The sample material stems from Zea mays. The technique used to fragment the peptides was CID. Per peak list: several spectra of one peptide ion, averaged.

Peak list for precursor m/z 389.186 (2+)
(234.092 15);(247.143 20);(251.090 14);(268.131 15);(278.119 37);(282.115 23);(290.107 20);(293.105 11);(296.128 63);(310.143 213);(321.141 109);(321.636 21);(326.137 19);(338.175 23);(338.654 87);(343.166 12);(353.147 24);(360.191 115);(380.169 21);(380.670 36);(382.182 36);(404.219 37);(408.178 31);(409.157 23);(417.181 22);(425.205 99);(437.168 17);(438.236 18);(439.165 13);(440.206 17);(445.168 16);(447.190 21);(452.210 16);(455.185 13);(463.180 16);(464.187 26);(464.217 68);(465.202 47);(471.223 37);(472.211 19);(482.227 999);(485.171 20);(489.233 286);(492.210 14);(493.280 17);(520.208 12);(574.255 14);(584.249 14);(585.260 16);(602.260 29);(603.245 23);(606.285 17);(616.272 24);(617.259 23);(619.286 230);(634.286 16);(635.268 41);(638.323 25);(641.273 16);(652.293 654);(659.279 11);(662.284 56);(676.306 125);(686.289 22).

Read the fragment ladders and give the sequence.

The precursor ion at m/z 389.186 carries charge 2+, so its neutral mass is 776.357 Da.

Take water plus a proton (19.018) as the start and read the y series from the C-terminus:
y2 338.175: +319.157 = a gap that may be R + Y (this step gives no order)
y3 425.205: +87.030 = S
y4 482.227: +57.022 = G
y5 619.286: +137.059 = H
y6 676.306: +57.020 = G
Whole peptide (MH+) minus the last y ion: 101.06 = T

b ladder, read from the N-terminal end, beginning with a proton (1.007):
b? 296.128: +295.121 = a gap, left open
b? 353.147: +57.019 = G
b? 603.245: +250.098 = a gap that may be S + Y (this step gives no order)
Mass difference, last b ion to MH+ minus H2O: 156.11 = R

Given the precursor mass, the b ion at 603.245 and the y ion at 338.175 break bonds that are 163.05 apart: Y

The match is the peptide TGHGSYR. Its calculated mass is 776.357 Da.

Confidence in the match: 99%
Peaks accounted for:
338.175 y2
425.205 y3
482.227 y4
619.286 y5
310.143 y5^2
676.306 y6
338.654 y6^2
296.128 b3
353.147 b4
603.245 b6
321.141 y2-NH3
408.178 y3-NH3
464.217 y4-H2O
465.202 y4-NH3
602.260 y5-NH3
659.279 y6-NH3
278.119 b3-H2O
268.131 a3
380.169 precursor-H2O^2
380.670 precursor-NH3^2
282.115 int. HGS
445.168 int. HGSY